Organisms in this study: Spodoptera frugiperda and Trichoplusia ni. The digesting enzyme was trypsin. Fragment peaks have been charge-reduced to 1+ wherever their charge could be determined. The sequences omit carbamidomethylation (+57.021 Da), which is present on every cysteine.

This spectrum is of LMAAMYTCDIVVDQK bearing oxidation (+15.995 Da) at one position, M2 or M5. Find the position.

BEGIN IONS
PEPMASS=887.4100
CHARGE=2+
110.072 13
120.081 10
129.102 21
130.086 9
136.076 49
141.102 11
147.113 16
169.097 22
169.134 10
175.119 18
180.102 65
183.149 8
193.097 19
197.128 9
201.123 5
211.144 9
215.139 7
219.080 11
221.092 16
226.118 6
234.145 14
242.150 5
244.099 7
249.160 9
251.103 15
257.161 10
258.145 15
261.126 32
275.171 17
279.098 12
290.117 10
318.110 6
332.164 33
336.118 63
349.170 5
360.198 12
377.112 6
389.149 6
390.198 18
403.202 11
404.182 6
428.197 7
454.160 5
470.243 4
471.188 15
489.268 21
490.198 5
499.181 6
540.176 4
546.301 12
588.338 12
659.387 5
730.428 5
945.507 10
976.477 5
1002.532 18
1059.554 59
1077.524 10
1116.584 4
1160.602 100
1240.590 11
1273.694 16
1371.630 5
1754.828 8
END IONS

The signal assigned to b2 at 261.126, b3 at 332.164 and b4 at 403.202 is compatible with M2 and not with M5. The site is M2, and the peptide is written LM[Oxidation]AAMYTCDIVVDQK.

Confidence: 0.90
Matched peaks:
136.076 imm. Y
332.164 b3
261.126 b2
489.268 y4
129.102 y1-18
390.198 y3
275.171 y2
147.113 y1
258.145 y2-17
588.338 y5
1240.590 y10
403.202 b4
290.117 internal M[Oxidation]AA
257.161 y2-18
1077.524 y9
197.128 b2-64
130.086 y1-17
377.112 internal TCD
389.149 internal CDI
1371.630 y11
976.477 y8
490.198 internal TCDI
540.176 internal YTCD
470.243 b5-64